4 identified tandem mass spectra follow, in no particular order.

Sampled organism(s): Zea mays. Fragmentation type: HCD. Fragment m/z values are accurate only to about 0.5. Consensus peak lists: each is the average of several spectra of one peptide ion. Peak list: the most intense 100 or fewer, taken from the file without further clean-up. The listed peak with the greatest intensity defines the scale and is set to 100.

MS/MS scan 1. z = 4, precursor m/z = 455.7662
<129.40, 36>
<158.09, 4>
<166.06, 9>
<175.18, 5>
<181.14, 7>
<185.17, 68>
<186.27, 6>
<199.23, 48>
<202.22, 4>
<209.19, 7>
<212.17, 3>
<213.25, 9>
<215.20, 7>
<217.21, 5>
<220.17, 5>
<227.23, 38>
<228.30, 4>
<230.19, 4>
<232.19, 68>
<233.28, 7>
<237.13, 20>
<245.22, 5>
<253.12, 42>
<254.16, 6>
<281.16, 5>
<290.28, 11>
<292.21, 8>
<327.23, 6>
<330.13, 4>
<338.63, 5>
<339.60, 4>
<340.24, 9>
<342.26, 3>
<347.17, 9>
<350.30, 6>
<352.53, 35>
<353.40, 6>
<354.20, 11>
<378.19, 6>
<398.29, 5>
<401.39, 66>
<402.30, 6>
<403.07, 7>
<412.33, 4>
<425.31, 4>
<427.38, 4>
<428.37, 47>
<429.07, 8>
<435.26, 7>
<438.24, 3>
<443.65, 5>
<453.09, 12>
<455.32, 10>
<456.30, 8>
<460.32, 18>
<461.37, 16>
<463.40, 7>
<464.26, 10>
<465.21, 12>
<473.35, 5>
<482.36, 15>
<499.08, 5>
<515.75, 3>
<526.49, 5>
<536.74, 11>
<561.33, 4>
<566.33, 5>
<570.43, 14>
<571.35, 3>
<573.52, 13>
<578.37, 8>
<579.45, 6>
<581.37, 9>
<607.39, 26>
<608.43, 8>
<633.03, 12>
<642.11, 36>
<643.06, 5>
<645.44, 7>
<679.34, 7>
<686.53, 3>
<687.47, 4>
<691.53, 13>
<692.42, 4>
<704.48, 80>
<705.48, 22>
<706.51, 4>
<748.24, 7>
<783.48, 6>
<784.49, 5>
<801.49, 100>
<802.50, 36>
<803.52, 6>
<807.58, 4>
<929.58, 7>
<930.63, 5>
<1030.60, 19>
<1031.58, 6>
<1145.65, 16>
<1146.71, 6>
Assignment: VILLVHDTKPPFLDGR (firm, 99%)
Calculated mass: 1819.0356 Da
Stretches of unproven order: V1-I2
Annotated peaks: 175.18 y(1), 185.17 a(2), 213.25 b(2), 215.20 y(2)-NH3, 232.19 y(2), 347.17 y(3), 401.39 y(7)^2+, 428.37 y(11)^3+, 460.32 y(4), 465.21 y(8)^2+, 536.74 y(14)^3+, 573.52 y(10)^2+, 607.39 y(5), 608.43 y(5) isotope, 633.03 y(11)-H2O^2+, 642.11 y(11)^2+, 691.53 y(12)^2+, 704.48 y(6), 705.48 y(6) isotope, 783.48 y(7)-H2O, 801.49 y(7), 802.50 y(7) isotope, 929.58 y(8), 930.63 y(8) isotope, 1030.60 y(9), 1031.58 y(9) isotope, 1145.65 y(10), 1146.71 y(10) isotope

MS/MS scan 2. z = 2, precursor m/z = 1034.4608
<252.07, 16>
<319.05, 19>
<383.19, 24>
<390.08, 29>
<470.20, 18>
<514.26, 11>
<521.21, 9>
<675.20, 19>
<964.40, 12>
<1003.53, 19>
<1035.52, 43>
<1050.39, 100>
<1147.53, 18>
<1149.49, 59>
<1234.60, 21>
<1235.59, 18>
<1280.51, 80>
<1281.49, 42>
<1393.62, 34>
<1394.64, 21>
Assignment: SAC(cam)SPTAIMVSIDC(cam)GQGGEK (good, 90%)
Calculated mass: 2066.9071 Da
Stretches of unproven order: S1-C3, S4-A7, S11-Q16, G17-K20
Annotated peaks: 319.05 b(3), 390.08 y(4), 675.20 b(7), 1050.39 y(10), 1149.49 y(11), 1280.51 y(12), 1281.49 y(12) isotope, 1393.62 y(13), 1394.64 y(13) isotope

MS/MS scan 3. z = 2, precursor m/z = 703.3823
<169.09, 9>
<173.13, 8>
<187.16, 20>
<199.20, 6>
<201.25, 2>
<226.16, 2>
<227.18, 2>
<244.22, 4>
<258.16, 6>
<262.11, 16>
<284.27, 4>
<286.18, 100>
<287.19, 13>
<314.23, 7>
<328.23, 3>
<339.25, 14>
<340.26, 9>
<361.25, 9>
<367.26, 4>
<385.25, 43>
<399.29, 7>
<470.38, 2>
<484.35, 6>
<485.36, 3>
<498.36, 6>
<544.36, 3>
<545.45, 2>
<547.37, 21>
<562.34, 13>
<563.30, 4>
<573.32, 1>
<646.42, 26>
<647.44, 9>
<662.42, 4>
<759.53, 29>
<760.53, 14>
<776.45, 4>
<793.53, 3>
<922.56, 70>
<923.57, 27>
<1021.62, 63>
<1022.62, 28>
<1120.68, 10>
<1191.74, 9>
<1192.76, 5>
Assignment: VDAVVYLVDAVDK (firm, 99%)
Calculated mass: 1404.7500 Da
Stretches of unproven order: V1-D2, D9-A10, D12-K13
Annotated peaks: 187.16 a(2), 244.22 y(2)-H2O, 258.16 a(3), 262.11 y(2), 286.18 b(3), 361.25 y(3), 367.26 b(4)-H2O, 385.25 b(4), 484.35 b(5), 547.37 y(5), 646.42 y(6), 647.44 b(6), 759.53 y(7), 760.53 b(7), 922.56 y(8), 923.57 y(8) isotope, 1021.62 y(9), 1022.62 y(9) isotope, 1120.68 y(10), 1191.74 y(11), 1192.76 y(11) isotope

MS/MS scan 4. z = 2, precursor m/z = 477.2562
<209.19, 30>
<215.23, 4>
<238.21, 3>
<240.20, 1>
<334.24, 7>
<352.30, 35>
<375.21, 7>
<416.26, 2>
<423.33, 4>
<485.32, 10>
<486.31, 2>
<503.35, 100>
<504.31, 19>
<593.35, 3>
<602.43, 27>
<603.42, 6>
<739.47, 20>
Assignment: TIHVPSGDK (good, 90%)
Calculated mass: 952.4978 Da
Stretches of unproven order: T1-I2, P5-K9
Annotated peaks: 215.23 b(2), 334.24 b(3)-H2O, 352.30 b(3), 423.33 a(4), 485.32 y(5)-H2O, 503.35 y(5), 504.31 y(5) isotope, 602.43 y(6), 603.42 y(6) isotope, 739.47 y(7)